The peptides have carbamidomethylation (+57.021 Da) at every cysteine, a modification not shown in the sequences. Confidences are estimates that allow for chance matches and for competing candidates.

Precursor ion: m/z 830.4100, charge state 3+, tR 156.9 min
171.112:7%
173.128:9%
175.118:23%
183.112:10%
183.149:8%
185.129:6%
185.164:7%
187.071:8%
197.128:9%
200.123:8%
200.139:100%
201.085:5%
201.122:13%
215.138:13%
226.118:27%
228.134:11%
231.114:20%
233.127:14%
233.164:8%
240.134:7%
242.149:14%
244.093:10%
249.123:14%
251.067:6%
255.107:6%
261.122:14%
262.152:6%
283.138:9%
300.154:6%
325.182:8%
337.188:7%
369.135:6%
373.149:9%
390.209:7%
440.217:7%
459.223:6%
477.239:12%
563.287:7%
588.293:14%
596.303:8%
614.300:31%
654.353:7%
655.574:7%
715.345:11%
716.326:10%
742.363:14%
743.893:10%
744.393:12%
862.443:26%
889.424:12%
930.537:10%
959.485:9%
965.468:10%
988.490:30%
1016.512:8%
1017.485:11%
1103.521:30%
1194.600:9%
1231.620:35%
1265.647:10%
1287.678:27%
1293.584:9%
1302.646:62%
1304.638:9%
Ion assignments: 175.12 [y1] | 185.13 [int AI] | 187.07 [int DA] | 200.14 [a2] | 228.13 [b2] | 242.15 [int IQ] | 244.09 [int QD] | 262.15 [y2] | 300.15 [int LDA] | 390.21 [y3] | 459.22 [y4-H2O] | 477.24 [y4] | 614.30 [y5] | 742.36 [y6] | 743.89 [y13++] | 744.39 [y13++ isotope] | 889.42 [y7] | 988.49 [y8] | 1103.52 [y9] | 1231.62 [y10] | 1302.65 [y11]
Candidates, best first: {"NIQDTSDLDAIAKDVFQHSQSR isolated at M+1": "good, 90%"}
Formula: C104H166N32O39; Theoretical neutral mass: 2487.1990 Da; Share of listed intensity explained: 50%; Cleavages seen: 13 of 21; Order taken from the database: N1-I2, Q3-D9, A10-I11

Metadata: This sample is of Homo sapiens origin. Experimental condition: material: colon mucosa biopsy (sigmoid); clinical group: ulcerative colitis (non-inflamed tissue); method: nanoLC C18, Q Exactive Plus, positive DDA, label-free. Digestion of the proteins employed trypsin. Ion dissociation was performed by HCD.